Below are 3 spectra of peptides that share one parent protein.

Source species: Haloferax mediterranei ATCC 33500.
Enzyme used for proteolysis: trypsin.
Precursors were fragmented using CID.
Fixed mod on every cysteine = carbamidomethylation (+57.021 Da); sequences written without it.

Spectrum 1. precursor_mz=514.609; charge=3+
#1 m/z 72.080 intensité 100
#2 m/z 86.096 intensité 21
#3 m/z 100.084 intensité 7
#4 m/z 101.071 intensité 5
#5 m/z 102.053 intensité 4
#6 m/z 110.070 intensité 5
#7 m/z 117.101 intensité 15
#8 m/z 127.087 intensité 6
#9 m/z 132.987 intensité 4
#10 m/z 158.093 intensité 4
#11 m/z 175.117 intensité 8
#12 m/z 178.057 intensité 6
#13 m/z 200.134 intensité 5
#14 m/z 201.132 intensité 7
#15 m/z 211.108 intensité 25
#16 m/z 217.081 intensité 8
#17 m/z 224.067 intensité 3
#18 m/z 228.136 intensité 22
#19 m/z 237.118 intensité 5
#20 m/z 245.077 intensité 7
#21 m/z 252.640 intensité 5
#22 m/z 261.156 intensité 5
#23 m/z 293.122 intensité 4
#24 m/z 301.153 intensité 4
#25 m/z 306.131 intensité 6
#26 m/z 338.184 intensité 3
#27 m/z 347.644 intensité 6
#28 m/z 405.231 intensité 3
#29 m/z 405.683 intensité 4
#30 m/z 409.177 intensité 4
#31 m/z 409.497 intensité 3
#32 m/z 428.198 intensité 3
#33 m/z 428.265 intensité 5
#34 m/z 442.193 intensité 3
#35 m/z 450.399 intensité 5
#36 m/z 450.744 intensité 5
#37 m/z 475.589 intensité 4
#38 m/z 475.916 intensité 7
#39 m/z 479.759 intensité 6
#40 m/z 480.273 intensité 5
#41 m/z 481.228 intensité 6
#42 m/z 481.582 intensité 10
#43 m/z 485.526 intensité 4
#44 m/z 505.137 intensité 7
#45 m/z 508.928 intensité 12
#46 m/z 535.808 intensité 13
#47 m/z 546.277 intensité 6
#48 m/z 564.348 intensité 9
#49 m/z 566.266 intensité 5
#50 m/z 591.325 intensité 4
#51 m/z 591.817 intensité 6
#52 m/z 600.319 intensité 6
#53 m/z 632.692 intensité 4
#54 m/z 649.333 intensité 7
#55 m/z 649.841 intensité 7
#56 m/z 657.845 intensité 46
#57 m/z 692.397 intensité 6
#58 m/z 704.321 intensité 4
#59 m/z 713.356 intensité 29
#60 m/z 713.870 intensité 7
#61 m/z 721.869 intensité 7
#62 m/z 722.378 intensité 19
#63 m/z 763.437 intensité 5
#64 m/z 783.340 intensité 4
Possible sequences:
#1 VQDEIGHAQLLYR | almost certain
Peak identities:
#1 m/z 72.080 intensité 100 = V immonium
#2 m/z 86.096 intensité 21 = L/I immonium
#3 m/z 100.084 intensité 7 = ?
#4 m/z 101.071 intensité 5 = Q immonium
#5 m/z 102.053 intensité 4 = ?
#6 m/z 110.070 intensité 5 = H immonium
#7 m/z 117.101 intensité 15 = ?
#8 m/z 127.087 intensité 6 = ?
#9 m/z 132.987 intensité 4 = ?
#10 m/z 158.093 intensité 4 = y1-17
#11 m/z 175.117 intensité 8 = y1
#12 m/z 178.057 intensité 6 = ?
#13 m/z 200.134 intensité 5 = ?
#14 m/z 201.132 intensité 7 = ?
#15 m/z 211.108 intensité 25 = b2-17
#16 m/z 217.081 intensité 8 = DE-28 internal
#17 m/z 224.067 intensité 3 = ?
#18 m/z 228.136 intensité 22 = b2
#19 m/z 237.118 intensité 5 = ?
#20 m/z 245.077 intensité 7 = DE internal
#21 m/z 252.640 intensité 5 = ?
#22 m/z 261.156 intensité 5 = ?
#23 m/z 293.122 intensité 4 = ?
#24 m/z 301.153 intensité 4 = ?
#25 m/z 306.131 intensité 6 = ?
#26 m/z 338.184 intensité 3 = y2
#27 m/z 347.644 intensité 6 = ?
#28 m/z 405.231 intensité 3 = ?
#29 m/z 405.683 intensité 4 = ?
#30 m/z 409.177 intensité 4 = ?
#31 m/z 409.497 intensité 3 = ?
#32 m/z 428.198 intensité 3 = ?
#33 m/z 428.265 intensité 5 = ?
#34 m/z 442.193 intensité 3 = ?
#35 m/z 450.399 intensité 5 = ?
#36 m/z 450.744 intensité 5 = ?
#37 m/z 475.589 intensité 4 = ?
#38 m/z 475.916 intensité 7 = ?
#39 m/z 479.759 intensité 6 = ?
#40 m/z 480.273 intensité 5 = ?
#41 m/z 481.228 intensité 6 = b9-17^2
#42 m/z 481.582 intensité 10 = y12^3
#43 m/z 485.526 intensité 4 = ?
#44 m/z 505.137 intensité 7 = ?
#45 m/z 508.928 intensité 12 = precursor-17^3
#46 m/z 535.808 intensité 13 = y9^2
#47 m/z 546.277 intensité 6 = b10^2
#48 m/z 564.348 intensité 9 = y4
#49 m/z 566.266 intensité 5 = ?
#50 m/z 591.325 intensité 4 = y10-18^2
#51 m/z 591.817 intensité 6 = y10-17^2
#52 m/z 600.319 intensité 6 = y10^2
#53 m/z 632.692 intensité 4 = ?
#54 m/z 649.333 intensité 7 = y11-17^2
#55 m/z 649.841 intensité 7 = ?
#56 m/z 657.845 intensité 46 = y11^2
#57 m/z 692.397 intensité 6 = y5
#58 m/z 704.321 intensité 4 = ?
#59 m/z 713.356 intensité 29 = y12-17^2
#60 m/z 713.870 intensité 7 = ?
#61 m/z 721.869 intensité 7 = y12^2
#62 m/z 722.378 intensité 19 = ?
#63 m/z 763.437 intensité 5 = y6
#64 m/z 783.340 intensité 4 = ?

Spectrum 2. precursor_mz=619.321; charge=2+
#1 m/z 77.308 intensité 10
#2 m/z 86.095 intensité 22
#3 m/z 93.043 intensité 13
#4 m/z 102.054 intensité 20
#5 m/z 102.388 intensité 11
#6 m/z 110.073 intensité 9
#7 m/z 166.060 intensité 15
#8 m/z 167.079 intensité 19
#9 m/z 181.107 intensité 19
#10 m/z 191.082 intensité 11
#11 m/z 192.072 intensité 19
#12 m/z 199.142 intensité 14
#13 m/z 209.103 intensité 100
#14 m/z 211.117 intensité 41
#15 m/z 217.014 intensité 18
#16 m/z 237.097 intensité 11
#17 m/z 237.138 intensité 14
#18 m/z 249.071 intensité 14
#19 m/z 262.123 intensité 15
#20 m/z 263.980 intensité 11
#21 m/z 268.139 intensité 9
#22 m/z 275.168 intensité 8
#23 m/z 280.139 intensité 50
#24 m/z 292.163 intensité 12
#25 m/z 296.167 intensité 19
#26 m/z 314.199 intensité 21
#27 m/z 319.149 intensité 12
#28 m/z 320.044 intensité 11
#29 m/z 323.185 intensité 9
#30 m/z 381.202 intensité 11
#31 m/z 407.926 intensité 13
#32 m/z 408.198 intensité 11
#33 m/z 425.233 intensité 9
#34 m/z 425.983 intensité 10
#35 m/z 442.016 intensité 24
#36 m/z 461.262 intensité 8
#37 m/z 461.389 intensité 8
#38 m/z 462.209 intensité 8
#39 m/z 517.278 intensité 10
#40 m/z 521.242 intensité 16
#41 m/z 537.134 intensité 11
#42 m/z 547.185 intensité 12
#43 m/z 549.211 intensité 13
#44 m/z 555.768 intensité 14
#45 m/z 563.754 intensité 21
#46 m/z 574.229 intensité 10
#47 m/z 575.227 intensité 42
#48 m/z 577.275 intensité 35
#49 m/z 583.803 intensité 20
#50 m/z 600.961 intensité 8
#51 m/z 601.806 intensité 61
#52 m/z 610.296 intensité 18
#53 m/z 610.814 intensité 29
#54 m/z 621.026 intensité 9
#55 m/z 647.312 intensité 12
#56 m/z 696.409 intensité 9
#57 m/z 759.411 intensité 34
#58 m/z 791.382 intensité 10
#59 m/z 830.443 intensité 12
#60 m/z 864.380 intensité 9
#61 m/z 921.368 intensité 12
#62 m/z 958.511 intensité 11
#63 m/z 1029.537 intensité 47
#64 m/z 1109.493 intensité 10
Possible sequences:
#1 AHAQAAVEWVR | highly likely
Peak identities:
#1 m/z 77.308 intensité 10 = ?
#2 m/z 86.095 intensité 22 = ?
#3 m/z 93.043 intensité 13 = ?
#4 m/z 102.054 intensité 20 = E immonium
#5 m/z 102.388 intensité 11 = ?
#6 m/z 110.073 intensité 9 = H immonium
#7 m/z 166.060 intensité 15 = ?
#8 m/z 167.079 intensité 19 = ?
#9 m/z 181.107 intensité 19 = a2
#10 m/z 191.082 intensité 11 = ?
#11 m/z 192.072 intensité 19 = ?
#12 m/z 199.142 intensité 14 = ?
#13 m/z 209.103 intensité 100 = b2
#14 m/z 211.117 intensité 41 = ?
#15 m/z 217.014 intensité 18 = ?
#16 m/z 237.097 intensité 11 = ?
#17 m/z 237.138 intensité 14 = ?
#18 m/z 249.071 intensité 14 = ?
#19 m/z 262.123 intensité 15 = ?
#20 m/z 263.980 intensité 11 = ?
#21 m/z 268.139 intensité 9 = ?
#22 m/z 275.168 intensité 8 = ?
#23 m/z 280.139 intensité 50 = b3
#24 m/z 292.163 intensité 12 = ?
#25 m/z 296.167 intensité 19 = ?
#26 m/z 314.199 intensité 21 = ?
#27 m/z 319.149 intensité 12 = ?
#28 m/z 320.044 intensité 11 = ?
#29 m/z 323.185 intensité 9 = ?
#30 m/z 381.202 intensité 11 = ?
#31 m/z 407.926 intensité 13 = ?
#32 m/z 408.198 intensité 11 = b4
#33 m/z 425.233 intensité 9 = ?
#34 m/z 425.983 intensité 10 = ?
#35 m/z 442.016 intensité 24 = ?
#36 m/z 461.262 intensité 8 = ?
#37 m/z 461.389 intensité 8 = ?
#38 m/z 462.209 intensité 8 = b5-17
#39 m/z 517.278 intensité 10 = ?
#40 m/z 521.242 intensité 16 = ?
#41 m/z 537.134 intensité 11 = ?
#42 m/z 547.185 intensité 12 = ?
#43 m/z 549.211 intensité 13 = ?
#44 m/z 555.768 intensité 14 = ?
#45 m/z 563.754 intensité 21 = ?
#46 m/z 574.229 intensité 10 = ?
#47 m/z 575.227 intensité 42 = ?
#48 m/z 577.275 intensité 35 = ?
#49 m/z 583.803 intensité 20 = y10^2
#50 m/z 600.961 intensité 8 = ?
#51 m/z 601.806 intensité 61 = ?
#52 m/z 610.296 intensité 18 = ?
#53 m/z 610.814 intensité 29 = precursor-17^2
#54 m/z 621.026 intensité 9 = ?
#55 m/z 647.312 intensité 12 = ?
#56 m/z 696.409 intensité 9 = ?
#57 m/z 759.411 intensité 34 = y6
#58 m/z 791.382 intensité 10 = ?
#59 m/z 830.443 intensité 12 = y7
#60 m/z 864.380 intensité 9 = ?
#61 m/z 921.368 intensité 12 = ?
#62 m/z 958.511 intensité 11 = y8
#63 m/z 1029.537 intensité 47 = y9
#64 m/z 1109.493 intensité 10 = ?

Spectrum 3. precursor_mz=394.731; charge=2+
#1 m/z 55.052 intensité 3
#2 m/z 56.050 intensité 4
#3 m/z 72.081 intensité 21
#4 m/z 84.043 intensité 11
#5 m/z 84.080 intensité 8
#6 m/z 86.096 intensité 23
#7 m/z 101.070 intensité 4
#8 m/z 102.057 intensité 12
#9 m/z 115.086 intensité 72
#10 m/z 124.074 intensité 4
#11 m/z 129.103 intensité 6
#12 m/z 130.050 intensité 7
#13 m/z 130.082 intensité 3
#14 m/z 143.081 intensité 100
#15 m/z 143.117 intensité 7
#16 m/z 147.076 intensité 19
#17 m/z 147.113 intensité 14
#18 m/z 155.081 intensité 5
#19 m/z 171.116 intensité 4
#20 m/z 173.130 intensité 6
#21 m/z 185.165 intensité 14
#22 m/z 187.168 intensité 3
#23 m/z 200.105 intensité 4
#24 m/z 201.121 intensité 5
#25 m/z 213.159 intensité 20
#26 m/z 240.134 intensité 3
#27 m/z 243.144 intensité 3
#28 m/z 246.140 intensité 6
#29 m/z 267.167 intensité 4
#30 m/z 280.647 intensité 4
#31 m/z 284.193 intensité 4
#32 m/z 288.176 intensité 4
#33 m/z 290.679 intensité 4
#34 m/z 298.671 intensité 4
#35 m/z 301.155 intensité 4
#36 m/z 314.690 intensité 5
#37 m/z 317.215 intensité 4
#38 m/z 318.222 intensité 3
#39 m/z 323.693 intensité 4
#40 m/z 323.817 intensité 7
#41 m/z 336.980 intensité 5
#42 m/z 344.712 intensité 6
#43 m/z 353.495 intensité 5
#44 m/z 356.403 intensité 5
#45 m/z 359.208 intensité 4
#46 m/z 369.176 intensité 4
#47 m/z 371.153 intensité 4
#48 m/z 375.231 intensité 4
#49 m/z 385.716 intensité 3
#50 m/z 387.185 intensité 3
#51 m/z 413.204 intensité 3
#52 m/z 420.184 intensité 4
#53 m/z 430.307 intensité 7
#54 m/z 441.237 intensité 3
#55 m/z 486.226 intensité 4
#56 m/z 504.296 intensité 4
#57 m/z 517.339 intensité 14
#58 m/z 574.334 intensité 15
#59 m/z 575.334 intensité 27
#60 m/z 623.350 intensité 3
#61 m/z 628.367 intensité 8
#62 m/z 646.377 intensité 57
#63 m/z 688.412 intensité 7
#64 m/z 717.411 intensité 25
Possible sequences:
#1 AAESLGIK | almost certain
Peak identities:
#1 m/z 55.052 intensité 3 = ?
#2 m/z 56.050 intensité 4 = ?
#3 m/z 72.081 intensité 21 = ?
#4 m/z 84.043 intensité 11 = E-18 immonium
#5 m/z 84.080 intensité 8 = K-17 immonium
#6 m/z 86.096 intensité 23 = L/I immonium
#7 m/z 101.070 intensité 4 = ?
#8 m/z 102.057 intensité 12 = ?
#9 m/z 115.086 intensité 72 = a2
#10 m/z 124.074 intensité 4 = ?
#11 m/z 129.103 intensité 6 = y1-18
#12 m/z 130.050 intensité 7 = ?
#13 m/z 130.082 intensité 3 = ?
#14 m/z 143.081 intensité 100 = b2
#15 m/z 143.117 intensité 7 = ?
#16 m/z 147.076 intensité 19 = ?
#17 m/z 147.113 intensité 14 = y1
#18 m/z 155.081 intensité 5 = ?
#19 m/z 171.116 intensité 4 = ?
#20 m/z 173.130 intensité 6 = ?
#21 m/z 185.165 intensité 14 = ?
#22 m/z 187.168 intensité 3 = ?
#23 m/z 200.105 intensité 4 = ?
#24 m/z 201.121 intensité 5 = ?
#25 m/z 213.159 intensité 20 = ?
#26 m/z 240.134 intensité 3 = ?
#27 m/z 243.144 intensité 3 = ?
#28 m/z 246.140 intensité 6 = ?
#29 m/z 267.167 intensité 4 = ?
#30 m/z 280.647 intensité 4 = ?
#31 m/z 284.193 intensité 4 = ?
#32 m/z 288.176 intensité 4 = ?
#33 m/z 290.679 intensité 4 = ?
#34 m/z 298.671 intensité 4 = ?
#35 m/z 301.155 intensité 4 = ?
#36 m/z 314.690 intensité 5 = y6-18^2
#37 m/z 317.215 intensité 4 = y3
#38 m/z 318.222 intensité 3 = ?
#39 m/z 323.693 intensité 4 = y6^2
#40 m/z 323.817 intensité 7 = ?
#41 m/z 336.980 intensité 5 = ?
#42 m/z 344.712 intensité 6 = ?
#43 m/z 353.495 intensité 5 = ?
#44 m/z 356.403 intensité 5 = ?
#45 m/z 359.208 intensité 4 = y7^2
#46 m/z 369.176 intensité 4 = ?
#47 m/z 371.153 intensité 4 = ?
#48 m/z 375.231 intensité 4 = ?
#49 m/z 385.716 intensité 3 = ?
#50 m/z 387.185 intensité 3 = ESLG internal
#51 m/z 413.204 intensité 3 = ?
#52 m/z 420.184 intensité 4 = ?
#53 m/z 430.307 intensité 7 = y4
#54 m/z 441.237 intensité 3 = ?
#55 m/z 486.226 intensité 4 = ?
#56 m/z 504.296 intensité 4 = ?
#57 m/z 517.339 intensité 14 = y5
#58 m/z 574.334 intensité 15 = ?
#59 m/z 575.334 intensité 27 = ?
#60 m/z 623.350 intensité 3 = ?
#61 m/z 628.367 intensité 8 = y6-18
#62 m/z 646.377 intensité 57 = y6
#63 m/z 688.412 intensité 7 = ?
#64 m/z 717.411 intensité 25 = y7

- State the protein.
  1,2-phenylacetyl-CoA epoxidase subunit A (paaA, I3RB89).

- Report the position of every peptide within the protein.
  VQDEIGHAQLLYR (67-79), AAESLGIK (80-87), AHAQAAVEWVR (285-295).

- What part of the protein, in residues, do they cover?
  10% (32 of 314 residues).